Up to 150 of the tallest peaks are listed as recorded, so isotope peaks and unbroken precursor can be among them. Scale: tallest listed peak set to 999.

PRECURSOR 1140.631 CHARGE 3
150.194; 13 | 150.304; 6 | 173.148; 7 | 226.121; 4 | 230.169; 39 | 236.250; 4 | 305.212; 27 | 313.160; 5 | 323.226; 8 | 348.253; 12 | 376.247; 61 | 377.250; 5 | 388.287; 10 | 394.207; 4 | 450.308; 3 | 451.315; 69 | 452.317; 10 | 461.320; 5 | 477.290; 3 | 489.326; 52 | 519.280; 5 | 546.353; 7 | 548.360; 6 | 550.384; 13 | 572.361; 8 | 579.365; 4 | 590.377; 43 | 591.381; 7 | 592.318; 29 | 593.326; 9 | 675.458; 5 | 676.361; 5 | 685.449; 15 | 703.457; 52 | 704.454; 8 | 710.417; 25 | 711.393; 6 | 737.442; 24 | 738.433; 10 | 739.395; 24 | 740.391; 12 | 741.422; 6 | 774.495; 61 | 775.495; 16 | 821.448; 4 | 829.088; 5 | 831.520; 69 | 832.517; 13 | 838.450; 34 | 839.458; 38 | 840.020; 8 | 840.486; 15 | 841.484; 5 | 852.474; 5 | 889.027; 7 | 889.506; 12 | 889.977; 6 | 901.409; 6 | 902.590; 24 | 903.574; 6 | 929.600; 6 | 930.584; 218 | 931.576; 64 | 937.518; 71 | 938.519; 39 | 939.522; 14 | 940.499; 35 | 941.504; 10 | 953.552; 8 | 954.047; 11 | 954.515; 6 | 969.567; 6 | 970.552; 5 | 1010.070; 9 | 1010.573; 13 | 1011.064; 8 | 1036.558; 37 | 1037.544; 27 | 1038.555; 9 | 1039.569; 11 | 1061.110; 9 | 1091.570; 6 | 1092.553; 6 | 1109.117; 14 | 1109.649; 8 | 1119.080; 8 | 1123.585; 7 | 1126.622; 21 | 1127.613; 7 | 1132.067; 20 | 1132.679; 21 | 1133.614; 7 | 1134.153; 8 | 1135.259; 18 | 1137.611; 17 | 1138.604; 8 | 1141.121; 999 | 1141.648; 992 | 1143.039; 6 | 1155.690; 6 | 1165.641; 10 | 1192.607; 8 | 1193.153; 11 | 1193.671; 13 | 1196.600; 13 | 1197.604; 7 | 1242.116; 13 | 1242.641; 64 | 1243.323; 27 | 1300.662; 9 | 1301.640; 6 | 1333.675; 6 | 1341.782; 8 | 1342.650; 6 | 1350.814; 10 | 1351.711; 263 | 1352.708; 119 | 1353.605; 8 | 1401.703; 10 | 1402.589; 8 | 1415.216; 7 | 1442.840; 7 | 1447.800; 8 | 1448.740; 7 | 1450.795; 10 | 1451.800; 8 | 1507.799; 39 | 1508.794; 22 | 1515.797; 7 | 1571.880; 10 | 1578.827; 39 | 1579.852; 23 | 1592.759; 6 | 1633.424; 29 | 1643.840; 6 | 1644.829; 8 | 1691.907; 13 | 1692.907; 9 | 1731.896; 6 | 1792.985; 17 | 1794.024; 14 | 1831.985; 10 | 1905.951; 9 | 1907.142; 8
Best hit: [TMTpro]-ATDFVVPGPGK[TMTpro]VEITYTPSDGTQK[TMTpro]
Certainty: almost certain, 99%
Calculated monoisotopic mass: 3418.8806 Da | Intensity explained: 13% | Bond coverage: 17 of 23 | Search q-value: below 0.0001 | Source protein: Isocitrate dehydrogenase [NADP] cytoplasmic (IDH1, O75874) | Residues: 141-164 | Protein's organism: Homo sapiens | Neutral mass: 3418.871 Da | Residues the ladder does not order: G8-V12, P18-S19, G21-T22
Identified fragments:
451.32	y1
579.37	y2
737.44	y4
852.47	y5
1036.56	y7
1137.61	y8
1300.66	y9
1401.70	y10
1643.84	y12
1193.67	y17^2+
376.25	b1
477.29	b2
592.32	b3
739.40	b4
838.45	b5
937.52	b6
889.03	b12^2+
953.55	b13^2+
1010.07	b14^2+
1133.61	b16-NH3^2+
348.25	a1
711.39	a4
305.21	whole tag
377.25	b1 isotope
452.32	y1 isotope
593.33	b3 isotope
938.52	b6 isotope
939.52	b6 2nd isotope
954.05	b13^2+ isotope
1010.57	b14^2+ isotope
Probable co-eluting peptide: [TMTpro]-AITIAGVPQSVTEC[Carbamidomethyl]VK[TMTpro], charge 2, m/z 1141.15; its peaks: y2 550.38, b3 590.38, y3 710.42, b5 774.50, b6 831.52, y4 839.46, b7 930.58, y5 940.50, y6 1039.57, y9 1351.71, b12 1442.84, y11 1507.80, b13 1571.88

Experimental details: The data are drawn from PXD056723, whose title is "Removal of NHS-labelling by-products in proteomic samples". Species in the dataset: Homo sapiens and Bos taurus. Experimental condition: strain: Expi293; material: cell line tryptic peptides; treatment: Tris quench. Digestion: trypsin. The mass spectrometer used was Orbitrap Ascend, with HCD as the fragmentation method.